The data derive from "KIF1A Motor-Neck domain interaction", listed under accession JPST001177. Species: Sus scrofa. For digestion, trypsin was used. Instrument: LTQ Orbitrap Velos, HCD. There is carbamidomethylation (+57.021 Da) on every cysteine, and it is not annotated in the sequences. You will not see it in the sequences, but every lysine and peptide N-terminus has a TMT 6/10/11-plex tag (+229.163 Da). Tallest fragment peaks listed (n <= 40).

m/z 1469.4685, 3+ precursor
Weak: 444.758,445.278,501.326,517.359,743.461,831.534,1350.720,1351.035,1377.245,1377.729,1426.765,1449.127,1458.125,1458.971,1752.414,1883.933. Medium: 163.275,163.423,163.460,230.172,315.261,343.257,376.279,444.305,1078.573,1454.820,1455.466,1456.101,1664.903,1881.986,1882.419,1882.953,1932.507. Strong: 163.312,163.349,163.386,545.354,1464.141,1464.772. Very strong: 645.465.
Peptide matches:
* LTTPTYGDLNHLVSATMSGVTTCLRFPGQLNADLRK 90%
Elemental formula: C187[13C]8H319N51[15N]2O58S2; Calculated monoisotopic mass: 4405.3292 Da; Matched intensity: 36%; Neutral mass: 4405.384 Da
Identified fragments:
- 230.172: intact tag
- 315.261: a1
- 343.257: b1
- 376.279: y1
- 444.305: b2
- 517.359: a3
- 545.354: b3
- 645.465: y3
- 743.461: b5
- 831.534: y5
- 1078.573: b8
- 1664.903: y28^2